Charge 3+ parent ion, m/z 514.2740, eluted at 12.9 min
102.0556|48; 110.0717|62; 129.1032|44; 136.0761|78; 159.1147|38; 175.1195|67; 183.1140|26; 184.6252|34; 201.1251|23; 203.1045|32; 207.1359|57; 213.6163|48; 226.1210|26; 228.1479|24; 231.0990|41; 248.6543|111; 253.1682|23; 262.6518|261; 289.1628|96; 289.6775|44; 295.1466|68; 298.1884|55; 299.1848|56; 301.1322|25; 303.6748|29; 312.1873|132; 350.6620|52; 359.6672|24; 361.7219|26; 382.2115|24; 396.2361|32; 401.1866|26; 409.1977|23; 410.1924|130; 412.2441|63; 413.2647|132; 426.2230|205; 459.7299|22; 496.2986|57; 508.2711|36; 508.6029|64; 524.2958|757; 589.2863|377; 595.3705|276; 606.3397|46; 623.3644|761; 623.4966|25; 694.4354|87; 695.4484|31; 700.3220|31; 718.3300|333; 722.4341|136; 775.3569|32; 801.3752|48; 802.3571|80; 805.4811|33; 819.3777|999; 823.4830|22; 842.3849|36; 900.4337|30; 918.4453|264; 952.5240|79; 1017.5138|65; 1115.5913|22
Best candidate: ARAPQVVTEYHNR (99%)
PTMs: none
Molecular formula: C66H105N23O20
Theoretical neutral mass: 1539.7906 Da
Mass error: +6.2 ppm
Protein match: TIGR00255 family protein (SAMN02745219_00478, A0A1M6BQM2)
Observed mass: 1539.800 Da
Residues whose order the peaks leave open: A1-R2
Fragment ions:
102.0556|48 [imm(E)]; 110.0717|62 [imm(H)]; 129.1032|44 [?]; 136.0761|78 [imm(Y)]; 159.1147|38 [?]; 175.1195|67 [y1]; 183.1140|26 [int VT-H2O]; 184.6252|34 [?]; 201.1251|23 [int VT]; 203.1045|32 [int TE-CO]; 207.1359|57 [?]; 213.6163|48 [y3 2+]; 226.1210|26 [int PQ]; 228.1479|24 [b2]; 231.0990|41 [int TE]; 248.6543|111 [?]; 253.1682|23 [?]; 262.6518|261 [b5 2+]; 289.1628|96 [y2]; 289.6775|44 [?]; 295.1466|68 [y4 2+]; 298.1884|55 [?]; 299.1848|56 [b3]; 301.1322|25 [int YH]; 303.6748|29 [b6-NH3 2+]; 312.1873|132 [b6 2+]; 350.6620|52 [y5-H2O 2+]; 359.6672|24 [y5 2+]; 361.7219|26 [b7 2+]; 382.2115|24 [?]; 396.2361|32 [b4]; 401.1866|26 [y6-H2O 2+]; 409.1977|23 [y3-NH3]; 410.1924|130 [y6 2+]; 412.2441|63 [b8 2+]; 413.2647|132 [?]; 426.2230|205 [y3]; 459.7299|22 [y7 2+]; 496.2986|57 [a5]; 508.2711|36 [prec-H2O 3+]; 508.6029|64 [prec-H2O 3+ iso1]; 524.2958|757 [b5]; 589.2863|377 [y4]; 595.3705|276 [a6]; 606.3397|46 [b6-NH3]; 623.3644|761 [b6]; 623.4966|25 [?]; 694.4354|87 [a7]; 695.4484|31 [?]; 700.3220|31 [y5-H2O]; 718.3300|333 [y5]; 722.4341|136 [b7]; 775.3569|32 [?]; 801.3752|48 [?]; 802.3571|80 [y6-NH3]; 805.4811|33 [?]; 819.3777|999 [y6]; 823.4830|22 [b8]; 842.3849|36 [?]; 900.4337|30 [y7-H2O]; 918.4453|264 [y7]; 952.5240|79 [b9]; 1017.5138|65 [y8]; 1115.5913|22 [b10]

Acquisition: This sample is of Desulfofundulus sp. TPOSR origin. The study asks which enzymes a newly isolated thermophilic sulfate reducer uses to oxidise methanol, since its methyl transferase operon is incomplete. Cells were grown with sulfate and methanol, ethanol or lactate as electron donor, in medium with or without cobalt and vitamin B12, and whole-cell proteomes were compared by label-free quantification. Sample conditions: strain: TPOSR (DSM 110707); genome: GCF_011393055.1; material: cells; treatment: lactate (20 mM) as electron donor; time: mid-exponential phase. Digestion enzyme: trypsin. The spectra come from Orbitrap Exploris 480, and fragmentation was by HCD.